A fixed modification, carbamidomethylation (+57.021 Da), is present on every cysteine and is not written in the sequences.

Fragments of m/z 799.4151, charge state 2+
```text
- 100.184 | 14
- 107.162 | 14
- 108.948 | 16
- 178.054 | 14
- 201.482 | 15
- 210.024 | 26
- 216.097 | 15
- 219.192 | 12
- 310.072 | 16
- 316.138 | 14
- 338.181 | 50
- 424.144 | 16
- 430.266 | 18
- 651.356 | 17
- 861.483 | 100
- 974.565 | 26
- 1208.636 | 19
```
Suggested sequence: QSSSSFLPLVVDYR
P(correct): 0.90
Molecular formula: C72H112N18O23
Theoretical neutral mass: 1596.8148 Da
Precursor mass error: +0.5 ppm
Bonds covered: 4 of 13
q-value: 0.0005
Peaks accounted for: y2 = 338.181, y7 = 861.483, y8 = 974.565, b2 = 216.097

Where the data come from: Digestion: trypsin. The peptide ions were fragmented by HCD; the mass spectrometer was Q Exactive.